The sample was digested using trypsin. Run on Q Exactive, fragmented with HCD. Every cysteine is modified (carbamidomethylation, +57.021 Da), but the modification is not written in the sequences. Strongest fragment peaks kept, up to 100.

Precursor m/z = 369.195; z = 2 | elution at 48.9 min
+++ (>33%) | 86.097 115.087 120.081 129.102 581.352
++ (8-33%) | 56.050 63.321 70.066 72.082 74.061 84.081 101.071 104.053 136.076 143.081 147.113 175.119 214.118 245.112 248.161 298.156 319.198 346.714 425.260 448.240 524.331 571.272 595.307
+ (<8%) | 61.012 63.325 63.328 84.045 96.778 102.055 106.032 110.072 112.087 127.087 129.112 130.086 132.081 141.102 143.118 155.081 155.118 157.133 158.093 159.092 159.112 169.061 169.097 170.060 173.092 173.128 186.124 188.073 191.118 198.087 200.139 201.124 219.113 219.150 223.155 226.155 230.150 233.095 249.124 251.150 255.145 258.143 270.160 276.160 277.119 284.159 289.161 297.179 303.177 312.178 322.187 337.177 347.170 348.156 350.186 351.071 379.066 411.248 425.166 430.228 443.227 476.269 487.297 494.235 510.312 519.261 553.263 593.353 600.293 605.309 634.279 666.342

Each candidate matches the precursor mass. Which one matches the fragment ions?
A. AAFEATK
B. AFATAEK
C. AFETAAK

Which one? A, AAFEATK. b and y ion matches: 8 for A, 5 for B and 4 for C.

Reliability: confident, 99%
Peaks accounted for: immonium T 74.061 | immonium E-H2O 84.045 | immonium K-NH3 84.081 | immonium E 102.055 | a2 115.087 | immonium F 120.081 | y1-H2O 129.102 | y1-NH3 130.086 | b2 143.081 | y1 147.113 | y2-H2O 230.150 | y2 248.161 | y5²⁺ 298.156 | y3 319.198 | AFE internal 348.156 | y4-H2O 430.228 | y4 448.240 | y5 595.307 | y6 666.342